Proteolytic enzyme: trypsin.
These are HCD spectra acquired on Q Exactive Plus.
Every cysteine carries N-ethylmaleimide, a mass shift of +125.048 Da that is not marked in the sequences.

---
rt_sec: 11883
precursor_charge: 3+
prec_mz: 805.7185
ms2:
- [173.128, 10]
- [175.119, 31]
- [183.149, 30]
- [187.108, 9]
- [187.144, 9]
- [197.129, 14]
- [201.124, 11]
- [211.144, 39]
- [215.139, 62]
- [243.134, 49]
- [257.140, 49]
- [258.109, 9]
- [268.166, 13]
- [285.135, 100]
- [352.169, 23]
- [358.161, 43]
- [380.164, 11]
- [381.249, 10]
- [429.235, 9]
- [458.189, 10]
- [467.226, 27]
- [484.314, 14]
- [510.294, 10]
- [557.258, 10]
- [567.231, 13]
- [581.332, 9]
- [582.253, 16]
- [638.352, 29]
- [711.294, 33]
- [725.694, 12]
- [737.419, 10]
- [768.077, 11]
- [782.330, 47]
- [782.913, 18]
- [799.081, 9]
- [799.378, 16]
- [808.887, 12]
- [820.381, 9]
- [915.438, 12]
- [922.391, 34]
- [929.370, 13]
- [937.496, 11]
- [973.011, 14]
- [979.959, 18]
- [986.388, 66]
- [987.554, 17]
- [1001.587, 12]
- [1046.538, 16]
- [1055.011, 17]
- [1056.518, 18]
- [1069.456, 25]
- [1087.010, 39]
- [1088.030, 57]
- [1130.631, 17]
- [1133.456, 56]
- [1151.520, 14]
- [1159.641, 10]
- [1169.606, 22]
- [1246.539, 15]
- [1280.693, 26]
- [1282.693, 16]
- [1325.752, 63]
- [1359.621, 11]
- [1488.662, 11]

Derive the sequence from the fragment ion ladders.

Given a precursor m/z of 805.7185 and a charge of 3+, the neutral mass equals 2414.134 Da.

Here is the y series, read from the C-terminus and starting from water plus a proton (19.018):
y1 175.119: +156.101 = R
y3 467.226: +292.107 = a gap consistent with E + Y
y4 582.253: +115.027 = D
y5 711.294: +129.041 = E
y6 782.330: +71.036 = A
y7 929.370: +147.040 = M(+15.99)
y8 986.388: +57.018 = G
y9 1133.456: +147.068 = F
y10 1246.539: +113.083 = L/I
y11 1359.621: +113.082 = L/I
y12 1488.662: +129.041 = E
Last y ion to whole peptide (MH+): 926.48 = an unresolved gap

b series, reading in from the N-terminus, initial value a proton (1.007):
b2 243.134: +242.127 = a gap consistent with E + L/I, or K + N
b3 358.161: +115.027 = D
b ion 799.378: +441.217 = an unresolved gap
b ion 1056.518: +257.140 = a gap consistent with E + K, or R + T
b ion 1169.606: +113.088 = L/I
b ion 1282.693: +113.087 = L/I

Given the precursor mass, the b ion at 799.378 and the y ion at 1488.662 break bonds that are 128.11 apart: K

From these steps alone: [gap 242.127]D[gap 441.217]KELLFGM(+15.99)AED[gap 292.107]R. L = Leu or Ile.

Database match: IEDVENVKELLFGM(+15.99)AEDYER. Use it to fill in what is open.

242.127 = IE (calculated 242.127)
441.217 = VENV (calculated 441.222)
292.107 = YE (calculated 292.106)
The peptide's calculated mass is 2414.131 Da.

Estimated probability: 0.99
Ions assigned: 175.119 [y1], 467.226 [y3], 582.253 [y4], 711.294 [y5], 782.330 [y6], 929.370 [y7], 986.388 [y8], 1133.456 [y9], 567.231 [y9^2], 1246.539 [y10], 1359.621 [y11], 1488.662 [y12], 808.887 [y13^2], 915.438 [y15^2], 979.959 [y16^2], 1087.010 [y18^2], 1151.520 [y19^2], 243.134 [b2], 358.161 [b3], 799.378 [b7], 1056.518 [b9], 1169.606 [b10], 1282.693 [b11], 922.391 [y8-CH4SO], 1069.456 [y9-CH4SO], 1055.011 [y18-CH4SO^2], 215.139 [a2], 458.189 [int DVEN], 484.314 [int KELL]